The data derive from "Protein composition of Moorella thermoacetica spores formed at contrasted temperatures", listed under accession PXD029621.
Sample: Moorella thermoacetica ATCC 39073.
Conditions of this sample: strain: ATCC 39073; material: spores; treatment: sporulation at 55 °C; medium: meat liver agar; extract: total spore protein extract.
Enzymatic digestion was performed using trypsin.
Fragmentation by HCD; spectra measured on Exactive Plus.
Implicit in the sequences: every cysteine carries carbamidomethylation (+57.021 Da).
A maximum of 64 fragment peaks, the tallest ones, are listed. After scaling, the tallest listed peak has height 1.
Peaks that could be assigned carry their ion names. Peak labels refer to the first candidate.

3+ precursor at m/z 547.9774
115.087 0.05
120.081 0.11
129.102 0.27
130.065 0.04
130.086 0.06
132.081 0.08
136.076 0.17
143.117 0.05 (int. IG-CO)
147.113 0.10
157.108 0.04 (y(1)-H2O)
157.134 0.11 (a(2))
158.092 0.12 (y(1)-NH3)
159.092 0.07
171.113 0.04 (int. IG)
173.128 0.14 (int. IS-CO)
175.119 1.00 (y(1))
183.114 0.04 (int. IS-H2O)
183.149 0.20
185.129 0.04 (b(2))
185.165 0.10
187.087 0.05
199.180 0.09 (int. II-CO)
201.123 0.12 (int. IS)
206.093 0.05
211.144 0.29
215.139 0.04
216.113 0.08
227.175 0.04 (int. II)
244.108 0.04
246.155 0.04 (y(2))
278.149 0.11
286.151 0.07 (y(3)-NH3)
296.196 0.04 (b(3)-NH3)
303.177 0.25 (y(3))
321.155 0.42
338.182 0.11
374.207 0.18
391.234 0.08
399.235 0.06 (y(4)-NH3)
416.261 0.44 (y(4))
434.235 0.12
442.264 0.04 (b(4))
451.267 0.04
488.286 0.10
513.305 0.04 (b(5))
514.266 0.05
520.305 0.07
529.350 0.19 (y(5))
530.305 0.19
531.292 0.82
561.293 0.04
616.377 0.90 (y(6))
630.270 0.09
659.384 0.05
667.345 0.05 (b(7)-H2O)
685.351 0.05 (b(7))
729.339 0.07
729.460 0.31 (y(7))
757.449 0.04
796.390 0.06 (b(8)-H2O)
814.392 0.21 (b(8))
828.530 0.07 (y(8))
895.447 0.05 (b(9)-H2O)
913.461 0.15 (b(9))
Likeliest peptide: ALKEAGN[+0.9840]EVISIIGAR, 0.99
Chemical formula: C71H124N20O24
Monoisotopic mass: 1640.9097 Da
Precursor error: +0.4 ppm
Share of listed intensity explained: 53%
Cleavages seen: 12 of 15
Observed mass: 1640.910 Da